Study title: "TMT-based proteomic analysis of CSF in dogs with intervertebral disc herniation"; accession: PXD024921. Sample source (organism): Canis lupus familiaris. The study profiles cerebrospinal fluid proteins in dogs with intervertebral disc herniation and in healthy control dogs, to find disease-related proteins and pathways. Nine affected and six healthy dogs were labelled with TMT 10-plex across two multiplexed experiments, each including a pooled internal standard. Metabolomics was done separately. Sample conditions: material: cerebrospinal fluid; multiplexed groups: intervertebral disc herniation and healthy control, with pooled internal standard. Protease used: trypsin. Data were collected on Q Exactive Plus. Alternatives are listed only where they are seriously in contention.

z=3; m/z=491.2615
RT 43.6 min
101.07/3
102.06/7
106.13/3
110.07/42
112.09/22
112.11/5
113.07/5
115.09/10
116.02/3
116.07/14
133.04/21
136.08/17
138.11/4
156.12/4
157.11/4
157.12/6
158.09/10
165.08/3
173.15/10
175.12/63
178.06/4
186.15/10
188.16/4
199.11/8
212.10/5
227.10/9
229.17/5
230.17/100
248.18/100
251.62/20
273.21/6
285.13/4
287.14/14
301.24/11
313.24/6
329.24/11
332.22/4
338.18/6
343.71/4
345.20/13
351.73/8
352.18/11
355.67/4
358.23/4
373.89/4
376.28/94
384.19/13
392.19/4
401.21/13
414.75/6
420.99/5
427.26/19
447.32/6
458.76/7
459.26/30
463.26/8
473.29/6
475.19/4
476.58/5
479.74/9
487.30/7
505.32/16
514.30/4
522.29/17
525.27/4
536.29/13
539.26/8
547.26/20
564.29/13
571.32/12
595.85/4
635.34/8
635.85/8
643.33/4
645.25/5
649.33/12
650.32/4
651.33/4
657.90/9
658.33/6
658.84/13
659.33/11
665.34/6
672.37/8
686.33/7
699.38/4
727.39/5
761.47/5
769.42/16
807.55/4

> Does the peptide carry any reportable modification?
Yes. What should be reported: a TMT 6/10/11-plex tag on the N-terminus and deamidation on N3.

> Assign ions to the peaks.
102.06 = imm(E), 112.09 = imm(R-17), 157.11 = y1-18, 158.09 = y1-17, 175.12 = y1, 230.17 = cleaved tag, 287.14 = y2-17, 345.20 = b1, 352.18 = b4(2+), 384.19 = y3-17, 392.19 = b5-17(2+), 401.21 = y3, 463.26 = y8(2+), 479.74 = b7(2+), 514.30 = y4, 536.29 = b8(2+), 547.26 = b3, 564.29 = y10(2+), 571.32 = y5, 649.33 = b10(2+), 672.37 = y6, 686.33 = b4-17, 769.42 = y7

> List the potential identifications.
(tmt)-DSN(deam)RPTGIPER (confidence 98%)

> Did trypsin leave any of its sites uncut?
The peptide contains none.